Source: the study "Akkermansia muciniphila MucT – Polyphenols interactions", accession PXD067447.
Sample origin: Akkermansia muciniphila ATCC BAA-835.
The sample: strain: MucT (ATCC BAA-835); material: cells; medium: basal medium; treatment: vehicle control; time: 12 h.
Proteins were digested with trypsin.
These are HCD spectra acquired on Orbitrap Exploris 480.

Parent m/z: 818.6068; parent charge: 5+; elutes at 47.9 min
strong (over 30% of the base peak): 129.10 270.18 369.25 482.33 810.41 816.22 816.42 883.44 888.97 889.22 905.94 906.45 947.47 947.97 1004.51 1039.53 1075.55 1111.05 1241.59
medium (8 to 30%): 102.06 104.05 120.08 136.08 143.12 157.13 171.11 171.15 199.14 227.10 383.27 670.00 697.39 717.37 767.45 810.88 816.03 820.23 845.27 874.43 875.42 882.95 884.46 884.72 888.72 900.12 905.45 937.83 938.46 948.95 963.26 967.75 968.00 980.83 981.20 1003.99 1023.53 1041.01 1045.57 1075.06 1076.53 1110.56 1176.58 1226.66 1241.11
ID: VVAVLPEEGMDADALVEMAAALEQGSEHPVGKAVYEHAR, high
Elemental formula: C177H282N48O59S2 | Precursor error: -0.2 ppm | Matched intensity: 31% | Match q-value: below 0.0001
Annotation: E immonium at 102.06, M immonium at 104.05, Y immonium at 136.08, a2 at 171.15, b2 at 199.14, b3 at 270.18, b4 at 369.25, internal-VAVL at 383.27, b5 at 482.33, y15-NH3++ at 810.41, y16-NH3++ at 874.43, y16++ at 882.95, y17-H2O++ at 938.46, y17++ at 947.47, y17++ M+1 at 947.97, y18++ at 1003.99, y19++ at 1039.53, y21++ at 1110.56, y21++ M+1 at 1111.05, y11 at 1226.66